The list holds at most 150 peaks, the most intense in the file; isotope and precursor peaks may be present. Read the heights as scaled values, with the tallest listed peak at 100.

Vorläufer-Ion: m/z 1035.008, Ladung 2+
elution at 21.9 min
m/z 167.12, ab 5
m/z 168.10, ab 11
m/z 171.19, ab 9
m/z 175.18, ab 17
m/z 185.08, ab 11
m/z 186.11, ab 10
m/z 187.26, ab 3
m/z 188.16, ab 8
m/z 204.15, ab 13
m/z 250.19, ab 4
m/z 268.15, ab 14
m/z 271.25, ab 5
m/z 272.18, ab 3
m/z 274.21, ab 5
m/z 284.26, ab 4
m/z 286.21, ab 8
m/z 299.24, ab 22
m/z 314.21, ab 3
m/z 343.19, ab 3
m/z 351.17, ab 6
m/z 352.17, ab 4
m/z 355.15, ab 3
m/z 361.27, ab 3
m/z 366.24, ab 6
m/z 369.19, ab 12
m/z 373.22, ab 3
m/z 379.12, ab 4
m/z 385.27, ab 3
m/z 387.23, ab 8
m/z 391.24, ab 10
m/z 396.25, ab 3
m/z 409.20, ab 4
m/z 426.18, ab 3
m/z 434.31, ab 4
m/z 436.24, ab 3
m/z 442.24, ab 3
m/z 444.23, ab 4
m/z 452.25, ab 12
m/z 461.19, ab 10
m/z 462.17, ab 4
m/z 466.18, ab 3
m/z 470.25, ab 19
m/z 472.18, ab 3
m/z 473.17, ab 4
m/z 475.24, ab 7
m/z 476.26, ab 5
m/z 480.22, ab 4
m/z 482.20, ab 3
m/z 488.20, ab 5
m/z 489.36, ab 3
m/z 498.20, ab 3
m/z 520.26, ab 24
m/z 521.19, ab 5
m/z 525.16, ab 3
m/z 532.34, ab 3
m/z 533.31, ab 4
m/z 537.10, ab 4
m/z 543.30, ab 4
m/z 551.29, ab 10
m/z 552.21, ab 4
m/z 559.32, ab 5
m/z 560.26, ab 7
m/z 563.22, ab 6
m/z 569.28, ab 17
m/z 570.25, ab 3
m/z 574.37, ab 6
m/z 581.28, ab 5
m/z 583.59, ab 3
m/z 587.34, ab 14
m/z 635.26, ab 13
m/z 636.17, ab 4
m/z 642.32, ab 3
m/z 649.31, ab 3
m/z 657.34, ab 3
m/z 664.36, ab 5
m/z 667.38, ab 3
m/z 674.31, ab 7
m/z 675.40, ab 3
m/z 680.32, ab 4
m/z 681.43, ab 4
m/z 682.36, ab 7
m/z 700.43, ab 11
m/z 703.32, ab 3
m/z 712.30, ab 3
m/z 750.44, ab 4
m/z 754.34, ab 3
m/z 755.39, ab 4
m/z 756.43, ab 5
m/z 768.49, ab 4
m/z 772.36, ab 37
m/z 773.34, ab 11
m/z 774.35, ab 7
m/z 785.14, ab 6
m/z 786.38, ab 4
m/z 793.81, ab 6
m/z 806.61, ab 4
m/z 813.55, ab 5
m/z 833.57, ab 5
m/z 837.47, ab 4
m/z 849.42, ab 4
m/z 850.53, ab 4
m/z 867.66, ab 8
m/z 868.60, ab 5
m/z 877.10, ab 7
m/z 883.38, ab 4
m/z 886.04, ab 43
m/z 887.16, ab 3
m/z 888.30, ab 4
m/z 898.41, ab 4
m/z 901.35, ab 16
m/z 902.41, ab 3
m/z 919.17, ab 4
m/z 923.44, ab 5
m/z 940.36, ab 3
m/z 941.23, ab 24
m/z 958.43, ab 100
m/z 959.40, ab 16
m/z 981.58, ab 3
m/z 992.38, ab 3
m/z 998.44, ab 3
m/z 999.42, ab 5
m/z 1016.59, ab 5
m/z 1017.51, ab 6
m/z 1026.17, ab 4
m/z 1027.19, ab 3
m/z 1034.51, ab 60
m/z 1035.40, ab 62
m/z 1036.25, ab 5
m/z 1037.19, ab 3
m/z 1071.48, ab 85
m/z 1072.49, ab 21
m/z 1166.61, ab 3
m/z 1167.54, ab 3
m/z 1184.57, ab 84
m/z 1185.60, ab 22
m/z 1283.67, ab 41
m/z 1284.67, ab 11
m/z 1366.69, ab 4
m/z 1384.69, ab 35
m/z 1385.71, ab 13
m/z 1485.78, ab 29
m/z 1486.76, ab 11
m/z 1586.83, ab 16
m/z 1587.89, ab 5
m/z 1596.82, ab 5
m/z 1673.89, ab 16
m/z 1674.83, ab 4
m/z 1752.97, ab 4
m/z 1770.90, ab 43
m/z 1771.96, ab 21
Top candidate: LGQPSTTTVILGEHDETDR (confidence 0.99)
Share of listed intensity explained: 54% | Backbone bonds with an ion: 16 of 18 | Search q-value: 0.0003 | From protein: Integrin beta-4 (Itgb4, A2A863) | Location: 1094-1112
Assignments:
175.18 → y1
391.24 → y3
520.26 → y4
635.26 → y5
772.36 → y6
901.35 → y7
958.43 → y8
1071.48 → y9
1184.57 → y10
1283.67 → y11
1384.69 → y12
1485.78 → y13
1586.83 → y14
1673.89 → y15
1770.90 → y16
886.04 → y16++
171.19 → b2
299.24 → b3
396.25 → b4
373.22 → y3-H2O
754.34 → y6-H2O
755.39 → y6-NH3
883.38 → y7-H2O
1166.61 → y10-H2O
1366.69 → y12-H2O
1752.97 → y16-H2O
466.18 → b5-NH3
667.38 → b7-H2O
768.49 → b8-H2O
981.58 → b10-NH3
271.25 → a3
657.34 → a7
521.19 → y4 13C
636.17 → y5 13C
773.34 → y6 13C
902.41 → y7 13C
959.40 → y8 13C
1072.49 → y9 13C
1185.60 → y10 13C
1284.67 → y11 13C
1385.71 → y12 13C
1486.76 → y13 13C
1587.89 → y14 13C
1674.83 → y15 13C
1771.96 → y16 13C

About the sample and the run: The biological material was derived from Mus musculus. Sample details: material: pancreatic cancer cells; genotype: wild type (parental); extract: cell surface biotinylation enrichment. Digestion: trypsin. Which instrument and fragmentation? Orbitrap Fusion Lumos and HCD. MS2 resolution: low (0.5 m/z tolerance).